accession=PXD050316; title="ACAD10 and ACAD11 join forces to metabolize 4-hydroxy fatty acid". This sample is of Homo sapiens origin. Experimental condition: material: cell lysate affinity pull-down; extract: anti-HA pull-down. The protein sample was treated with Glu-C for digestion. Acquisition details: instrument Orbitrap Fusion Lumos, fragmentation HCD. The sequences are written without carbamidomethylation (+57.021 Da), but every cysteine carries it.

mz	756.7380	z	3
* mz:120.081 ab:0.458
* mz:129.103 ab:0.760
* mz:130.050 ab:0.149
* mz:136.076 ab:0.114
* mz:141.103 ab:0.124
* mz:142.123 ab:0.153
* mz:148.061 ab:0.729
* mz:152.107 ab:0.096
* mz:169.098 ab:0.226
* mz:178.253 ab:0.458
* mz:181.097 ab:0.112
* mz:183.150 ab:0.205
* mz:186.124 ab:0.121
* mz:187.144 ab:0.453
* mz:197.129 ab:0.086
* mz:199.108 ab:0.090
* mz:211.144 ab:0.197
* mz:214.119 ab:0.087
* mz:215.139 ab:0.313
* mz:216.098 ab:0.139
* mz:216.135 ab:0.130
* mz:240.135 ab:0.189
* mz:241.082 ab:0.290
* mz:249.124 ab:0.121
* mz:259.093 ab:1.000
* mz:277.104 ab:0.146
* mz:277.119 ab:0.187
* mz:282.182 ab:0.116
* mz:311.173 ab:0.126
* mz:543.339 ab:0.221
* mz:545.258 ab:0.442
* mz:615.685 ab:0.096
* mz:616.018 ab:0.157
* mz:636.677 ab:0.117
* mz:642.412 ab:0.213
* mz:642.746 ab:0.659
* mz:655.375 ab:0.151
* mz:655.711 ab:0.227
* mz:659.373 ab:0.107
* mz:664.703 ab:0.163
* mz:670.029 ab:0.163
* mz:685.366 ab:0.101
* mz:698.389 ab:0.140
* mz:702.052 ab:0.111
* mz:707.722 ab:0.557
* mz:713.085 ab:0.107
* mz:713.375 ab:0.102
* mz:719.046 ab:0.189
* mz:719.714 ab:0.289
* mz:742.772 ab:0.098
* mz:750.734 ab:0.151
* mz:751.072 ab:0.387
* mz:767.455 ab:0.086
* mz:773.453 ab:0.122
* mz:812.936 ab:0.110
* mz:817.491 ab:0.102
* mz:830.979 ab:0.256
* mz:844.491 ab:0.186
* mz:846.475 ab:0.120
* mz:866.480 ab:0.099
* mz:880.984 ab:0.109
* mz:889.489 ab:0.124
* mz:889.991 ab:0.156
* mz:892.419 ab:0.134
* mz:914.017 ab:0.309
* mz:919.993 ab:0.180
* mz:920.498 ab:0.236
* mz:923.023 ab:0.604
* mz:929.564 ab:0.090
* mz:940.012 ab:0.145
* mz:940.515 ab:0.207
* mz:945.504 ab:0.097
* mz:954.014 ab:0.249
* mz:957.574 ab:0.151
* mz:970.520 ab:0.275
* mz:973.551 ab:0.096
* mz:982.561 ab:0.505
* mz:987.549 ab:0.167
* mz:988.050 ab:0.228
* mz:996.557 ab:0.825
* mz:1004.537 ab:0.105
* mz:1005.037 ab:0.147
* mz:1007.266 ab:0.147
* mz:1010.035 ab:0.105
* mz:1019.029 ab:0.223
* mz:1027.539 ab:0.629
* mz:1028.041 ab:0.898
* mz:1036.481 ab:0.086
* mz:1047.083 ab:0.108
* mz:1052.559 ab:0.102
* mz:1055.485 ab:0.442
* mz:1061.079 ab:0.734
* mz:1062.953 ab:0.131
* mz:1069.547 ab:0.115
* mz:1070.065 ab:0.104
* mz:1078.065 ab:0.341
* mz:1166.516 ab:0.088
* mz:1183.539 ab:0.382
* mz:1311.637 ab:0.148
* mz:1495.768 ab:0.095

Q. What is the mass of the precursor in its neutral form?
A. Taking the proton mass 1.00728 off the m/z and then multiplying by 3 gives 2267.192 Da.

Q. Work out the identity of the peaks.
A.
120.081 → immonium F
130.050 → y1-H2O
136.076 → immonium Y
148.061 → y1
187.144 → a2
197.129 → b2-H2O
215.139 → b2
216.098 → int. TN
216.135 → int. SK
249.124 → int. FE-CO
259.093 → y2-H2O
277.104 → y2
277.119 → int. FE
311.173 → b3-H2O
543.339 → b10²⁺
685.366 → y18³⁺
719.046 → y19³⁺
750.734 → parent-H2O³⁺
751.072 → parent-H2O³⁺ iso1
773.453 → b7
830.979 → b15²⁺
844.491 → b8
892.419 → y8
914.017 → b17-H2O²⁺
919.993 → y16²⁺
920.498 → y16²⁺ iso1
923.023 → b17²⁺
957.574 → b9
970.520 → y17²⁺
987.549 → b18-H2O²⁺
988.050 → b18-NH3²⁺
996.557 → b18²⁺
1019.029 → y18-NH3²⁺
1027.539 → y18²⁺
1028.041 → y18²⁺ iso1
1052.559 → b19-NH3²⁺
1055.485 → y9
1061.079 → b19²⁺
1069.547 → y19-NH3²⁺
1078.065 → y19²⁺
1166.516 → y10-NH3
1183.539 → y10
1311.637 → y11
1495.768 → y13

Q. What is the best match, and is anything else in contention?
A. {"LTNTSKKALKQYRAGPSFEE": "almost certain, 99%"}